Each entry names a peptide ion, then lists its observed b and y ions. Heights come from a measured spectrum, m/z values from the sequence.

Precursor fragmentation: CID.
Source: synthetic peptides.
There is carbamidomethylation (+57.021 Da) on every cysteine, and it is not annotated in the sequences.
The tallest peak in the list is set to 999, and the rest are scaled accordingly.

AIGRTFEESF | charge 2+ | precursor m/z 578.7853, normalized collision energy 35
166.086 100 y_1
185.128 50 b_2
242.150 10 b_3
253.118 350 y_2
382.161 90 y_3
388.208 30 b_7^2
398.251 60 b_4
452.730 80 b_8^2
486.725 40 y_8^2
496.246 999 b_9^2
499.299 80 b_5
511.203 90 y_4
543.267 60 y_9^2
646.367 230 b_6
658.272 40 y_5
759.320 50 y_6
775.410 390 b_7
904.452 669 b_8
915.421 20 y_7
972.442 370 y_8
991.484 370 b_9

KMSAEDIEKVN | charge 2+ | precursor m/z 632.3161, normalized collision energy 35
232.129 80 y_2
260.143 50 b_2
347.175 20 b_3
360.224 90 y_3
418.212 30 b_4
452.708 20 b_8^2
489.267 100 y_4
502.748 10 y_9^2
516.755 100 b_9^2
547.254 100 b_5
566.289 999 b_10^2
568.269 50 y_10^2
602.351 180 y_5
662.281 240 b_6
717.378 120 y_6
775.365 210 b_7
846.420 70 y_7
904.408 470 b_8
917.457 60 y_8
1004.490 320 y_9
1032.503 470 b_9
1131.571 40 b_10
1135.530 240 y_10

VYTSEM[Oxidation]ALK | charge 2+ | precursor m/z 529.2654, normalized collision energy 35
263.139 285 b_2
364.187 86 b_3
398.199 29 y_7^2
479.731 57 y_8^2
607.312 57 y_5
694.344 143 y_6
795.392 999 y_7
911.418 57 b_8
958.455 29 y_8

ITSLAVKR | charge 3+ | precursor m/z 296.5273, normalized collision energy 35
215.139 70 b_2
337.221 460 y_6^2
387.745 999 y_7^2
473.319 10 y_4

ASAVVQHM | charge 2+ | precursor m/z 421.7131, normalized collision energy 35
150.058 20 y_1
159.076 120 b_2
230.114 90 b_3
257.626 20 y_4^2
287.117 120 y_2
307.160 10 y_5^2
329.182 450 b_4
342.679 190 y_6^2
347.188 70 b_7^2
386.195 60 y_7^2
415.176 40 y_3
428.250 110 b_5
514.244 999 y_4
556.309 60 b_6
613.313 370 y_5
684.350 420 y_6
693.368 70 b_7
771.382 20 y_7

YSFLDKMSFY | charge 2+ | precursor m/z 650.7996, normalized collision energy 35
251.103 170 b_2
329.150 430 y_2
398.171 200 b_3
416.182 50 y_3
511.255 190 b_4
525.752 280 y_8^2
547.222 140 y_4
560.263 190 b_9^2
569.268 40 y_9^2
626.282 220 b_5
675.317 210 y_5
754.377 80 b_6
790.344 999 y_6
885.417 250 b_7
903.428 549 y_7
972.450 579 b_8
1050.496 669 y_8
1119.518 769 b_9
1137.529 110 y_9

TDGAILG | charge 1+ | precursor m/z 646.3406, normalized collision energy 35
274.103 20 b_3
302.207 30 y_3
345.140 130 b_4
430.266 130 y_5
458.225 699 b_5
571.309 999 b_6

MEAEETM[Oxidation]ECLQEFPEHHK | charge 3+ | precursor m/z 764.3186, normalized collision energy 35
261.090 50 b_2
284.172 10 y_2
332.127 30 b_3
397.701 20 y_6^2
461.170 30 b_4
526.251 20 y_8^2
550.273 10 y_4
582.793 10 y_9^2
590.213 40 b_5
647.326 50 y_5
662.809 50 y_10^2
727.330 40 y_11^2
794.394 30 y_6
800.848 30 y_12^2
851.372 190 y_13^2
915.893 190 y_14^2
967.338 20 b_8
980.414 210 y_15^2
1015.933 999 y_16^2
1051.496 10 y_8
1072.922 30 b_17^2
1080.454 190 y_17^2

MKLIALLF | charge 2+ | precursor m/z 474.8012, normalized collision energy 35
166.086 360 y_1
260.143 80 b_2
279.170 490 y_2
335.720 20 b_6^2
373.227 60 b_3
392.254 300 y_3
409.281 140 y_7^2
463.292 470 y_4
486.311 539 b_4
557.348 180 b_5
576.376 30 y_5
670.432 629 b_6
689.460 120 y_6
783.516 999 b_7
817.555 190 y_7

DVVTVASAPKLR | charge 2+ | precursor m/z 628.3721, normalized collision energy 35
215.103 130 b_2
288.203 30 y_2
314.171 60 b_3
371.732 80 y_7^2
415.219 140 b_4
416.298 40 y_3
421.266 50 y_8^2
471.790 310 y_9^2
513.351 360 y_4
514.287 150 b_5
521.324 509 y_10^2
541.316 50 b_11^2
570.859 160 y_11^2
584.388 280 y_5
585.324 140 b_6
671.420 509 y_6
672.356 190 b_7
742.457 999 y_7
743.393 320 b_8
841.525 290 y_8
942.573 290 y_9
1041.641 50 y_10
1081.625 40 b_11

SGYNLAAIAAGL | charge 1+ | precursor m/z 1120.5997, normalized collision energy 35
515.319 20 y_6
535.251 20 b_5
586.356 20 y_7
606.288 40 b_6
677.325 100 b_7
790.409 430 b_8
861.446 509 b_9
932.484 999 b_10
989.505 599 b_11

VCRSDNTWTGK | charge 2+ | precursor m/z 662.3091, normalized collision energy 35
204.134 135 y_2
260.106 54 b_2
305.182 405 y_3
416.207 108 b_3
491.261 216 y_4
503.239 54 b_4
510.222 135 b_8^2
532.760 81 y_9^2
560.746 54 b_9^2
589.256 135 b_10^2
592.309 189 y_5
612.775 270 y_10^2
618.266 999 b_5
706.352 621 y_6
732.309 189 b_6
821.379 81 y_7
833.357 324 b_7
908.411 189 y_8
1019.436 783 b_8
1064.512 54 y_9
1120.484 432 b_9
1177.505 378 b_10

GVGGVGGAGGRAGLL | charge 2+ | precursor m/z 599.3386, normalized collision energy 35
214.119 10 b_3
245.186 30 y_2
271.140 90 b_4
302.207 10 y_3
370.208 220 b_5
373.245 40 y_4
413.220 10 b_11^2
414.738 20 y_10^2
427.230 80 b_6
448.738 20 b_12^2
464.272 30 y_11^2
477.249 50 b_13^2
484.251 90 b_7
492.783 70 y_12^2
521.294 300 y_13^2
529.346 40 y_5
533.791 599 b_14^2
555.289 110 b_8
586.367 110 y_6
612.310 20 b_9
643.389 460 y_7
669.331 40 b_10
714.426 130 y_8
771.447 300 y_9
825.433 140 b_11
828.469 999 y_10
896.470 60 b_12
927.537 70 y_11
953.491 50 b_13
984.559 20 y_12
1041.580 50 y_13